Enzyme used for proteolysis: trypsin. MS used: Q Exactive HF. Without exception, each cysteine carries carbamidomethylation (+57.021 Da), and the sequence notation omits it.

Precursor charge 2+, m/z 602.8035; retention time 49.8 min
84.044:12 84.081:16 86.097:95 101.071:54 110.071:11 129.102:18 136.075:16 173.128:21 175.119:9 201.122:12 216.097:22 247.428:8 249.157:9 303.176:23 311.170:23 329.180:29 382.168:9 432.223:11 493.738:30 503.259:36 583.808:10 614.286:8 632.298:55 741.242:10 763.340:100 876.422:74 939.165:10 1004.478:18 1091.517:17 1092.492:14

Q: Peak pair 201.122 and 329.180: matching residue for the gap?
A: The residue mass of glutamine (Q) is 128.059, which matches the gap of 128.058.

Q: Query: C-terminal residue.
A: R, that is, arginine.

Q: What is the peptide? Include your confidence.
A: ISQLMEAEQR
Certainty: almost certain, 99%

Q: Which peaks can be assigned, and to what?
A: {"y1": 175.12, "y2": 303.18, "y3": 432.22, "y4": 503.26, "y5": 632.30, "y6": 763.34, "y6^2+": 382.17, "y7": 876.42, "y8": 1004.48, "y9": 1091.52, "b2": 201.12, "b3": 329.18, "y5-H2O": 614.29, "y8-H2O^2+": 493.74, "b3-H2O": 311.17, "a2": 173.13, "internal SQ": 216.10, "imm. E-H2O": 84.04, "imm. L/I": 86.10, "imm. Q": 101.07}

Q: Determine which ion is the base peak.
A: It is y6 at m/z 763.340: the last 6 residues (MEAEQR), charge 1+.

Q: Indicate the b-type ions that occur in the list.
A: b2 and b3.